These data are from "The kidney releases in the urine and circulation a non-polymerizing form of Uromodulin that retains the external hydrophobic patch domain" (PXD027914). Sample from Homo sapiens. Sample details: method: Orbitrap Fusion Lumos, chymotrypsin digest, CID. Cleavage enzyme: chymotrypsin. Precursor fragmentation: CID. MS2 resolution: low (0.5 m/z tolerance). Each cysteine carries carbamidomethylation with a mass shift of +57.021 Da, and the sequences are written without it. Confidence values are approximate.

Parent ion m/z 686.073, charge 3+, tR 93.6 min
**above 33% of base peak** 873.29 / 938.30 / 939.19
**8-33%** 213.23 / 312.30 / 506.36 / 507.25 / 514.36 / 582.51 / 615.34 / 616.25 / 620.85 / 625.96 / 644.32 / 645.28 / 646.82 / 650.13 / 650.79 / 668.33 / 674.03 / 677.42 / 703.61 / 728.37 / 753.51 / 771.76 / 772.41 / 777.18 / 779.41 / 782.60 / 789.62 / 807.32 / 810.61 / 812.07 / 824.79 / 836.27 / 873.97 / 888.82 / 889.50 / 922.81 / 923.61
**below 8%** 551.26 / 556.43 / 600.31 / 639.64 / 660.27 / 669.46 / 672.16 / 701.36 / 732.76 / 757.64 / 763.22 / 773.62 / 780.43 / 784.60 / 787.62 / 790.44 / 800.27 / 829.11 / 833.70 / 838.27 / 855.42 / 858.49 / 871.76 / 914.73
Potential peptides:
- VIVPLKTGLQEVEVKAAVY, 99%
PTMs: none | Calculated mass: 2055.1980 Da | Matched intensity: 39% | Cleavages seen: 7 of 18 | Protein: Complement C3 (C3, P01024) | Position in protein: 899-917 | Protein's organism: Homo sapiens | Neutral mass: 2055.197 Da
Identified fragments: 213.23 b(2); 312.30 b(3); 551.26 y(5); 582.51 y(16)^3; 625.96 b(18)^3; 639.64 b(12)^2; 753.51 b(14)^2; 779.41 y(7); 780.43 y(7) isotope; 824.79 y(15)^2; 873.29 y(16)^2; 888.82 b(17)^2; 922.81 y(17)^2; 938.30 b(18)^2